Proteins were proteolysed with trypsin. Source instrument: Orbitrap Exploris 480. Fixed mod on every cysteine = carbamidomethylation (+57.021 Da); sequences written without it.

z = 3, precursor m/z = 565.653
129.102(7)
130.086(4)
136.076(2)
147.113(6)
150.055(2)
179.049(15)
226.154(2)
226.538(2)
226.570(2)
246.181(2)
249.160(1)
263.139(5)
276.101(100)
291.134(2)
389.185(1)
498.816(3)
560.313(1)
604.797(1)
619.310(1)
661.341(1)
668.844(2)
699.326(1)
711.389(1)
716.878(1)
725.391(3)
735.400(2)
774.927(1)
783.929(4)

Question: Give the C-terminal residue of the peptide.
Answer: Lysine (K).

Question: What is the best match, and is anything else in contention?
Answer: KPTQEDLGPRDVLVK
ID confidence: 99%

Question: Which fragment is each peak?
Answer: 147.11 (y1+ +K); 246.18 (y2+ +V); 498.82 (y9++); 735.40 (y13++); 783.93 (y14++ +P); 226.15 (b2+ +KP); 699.33 (b6+); 619.31 (b11++); 668.84 (b12++ +V); 725.39 (b13++ +L); 774.93 (b14++ +V); 129.10 (y1-H2O+); 130.09 (y1-NH3+); 716.88 (b13-NH3++)

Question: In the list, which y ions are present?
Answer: y1, y2, y9, y13 and y14.

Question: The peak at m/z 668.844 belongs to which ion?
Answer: The identity of the m/z 668.844 peak is b12++: the first 12 residues (KPTQEDLGPRDV), charge 2+.